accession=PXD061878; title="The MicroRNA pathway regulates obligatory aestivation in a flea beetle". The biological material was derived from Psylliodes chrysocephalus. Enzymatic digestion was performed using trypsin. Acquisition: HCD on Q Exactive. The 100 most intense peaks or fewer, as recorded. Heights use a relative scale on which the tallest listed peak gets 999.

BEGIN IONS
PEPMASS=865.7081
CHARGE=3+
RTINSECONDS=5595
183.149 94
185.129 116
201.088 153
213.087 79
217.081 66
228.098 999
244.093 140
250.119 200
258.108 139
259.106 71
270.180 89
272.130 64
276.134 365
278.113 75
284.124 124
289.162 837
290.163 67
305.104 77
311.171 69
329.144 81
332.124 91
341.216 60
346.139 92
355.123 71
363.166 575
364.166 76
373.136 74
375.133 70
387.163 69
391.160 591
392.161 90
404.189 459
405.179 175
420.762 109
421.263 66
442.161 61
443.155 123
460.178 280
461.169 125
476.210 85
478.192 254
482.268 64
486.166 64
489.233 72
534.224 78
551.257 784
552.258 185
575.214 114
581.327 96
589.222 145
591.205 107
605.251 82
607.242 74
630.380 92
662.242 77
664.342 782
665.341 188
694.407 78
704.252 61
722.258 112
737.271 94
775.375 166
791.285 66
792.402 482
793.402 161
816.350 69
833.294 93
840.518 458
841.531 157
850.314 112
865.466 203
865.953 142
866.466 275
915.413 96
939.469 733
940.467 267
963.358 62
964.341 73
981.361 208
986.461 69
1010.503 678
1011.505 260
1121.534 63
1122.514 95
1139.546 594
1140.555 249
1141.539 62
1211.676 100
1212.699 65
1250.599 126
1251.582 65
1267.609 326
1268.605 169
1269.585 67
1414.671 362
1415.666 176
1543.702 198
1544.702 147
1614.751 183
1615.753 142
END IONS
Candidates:
* (ac)-ANYSEDQMAEFQEAFQLFDNR 99%
Calculated mass: 2594.1020 Da
Precursor mass error: +0.2 ppm
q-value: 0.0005
Protein match: EF-hand domain-containing protein (PSYICH_LOCUS14015, A0A9P0DCN2)
Observed mass: 2594.102 Da
Stretches of unproven order: A1-N2, N20-R21
Identified fragments: y2 +NR = 289.162, y3 +D = 404.189, y4 +F = 551.257, y4++ = 276.134, y5 +L = 664.342, y6 +Q = 792.402, y7 +F = 939.469, y8 +A = 1010.503, y9 +E = 1139.546, y10 +Q = 1267.609, y11 +F = 1414.671, y12 +E = 1543.702, y13 +A = 1614.751, b2 +(ac)-AN = 228.098, b3 +Y = 391.160, b4 +S = 478.192, b5 +E = 607.242, b6 +D = 722.258, b7 +Q = 850.314, b8 +M = 981.361, y3-NH3 = 387.163, y4-NH3 = 534.224, y6-NH3 = 775.375, y9-H2O = 1121.534, y9-NH3 = 1122.514, b4-H2O = 460.178, b4-NH3 = 461.169, b5-H2O = 589.222, b6-H2O = 704.252, b7-NH3 = 833.294, b8-H2O = 963.358, b8-NH3 = 964.341, a3 = 363.166, int AE = 201.088, int SE = 217.081, int DQ = 244.093, int NY-CO = 250.119, int QE = 258.108, int NY = 278.113, int QEA = 329.144, int MAE = 332.124, int EDQ-H2O = 355.123, int EDQ = 373.136, int DQM = 375.133, int EFQ = 405.179, int AEFQ = 476.210, y2 M+1 = 290.163, a3 M+1 = 364.166, b3 M+1 = 392.161, y4 M+1 = 552.258, y5 M+1 = 665.341, y6 M+1 = 793.402, y7 M+1 = 940.467, y8 M+1 = 1011.505, y9 M+1 = 1140.555, y10 M+1 = 1268.605, y11 M+1 = 1415.666, y12 M+1 = 1544.702, y13 M+1 = 1615.753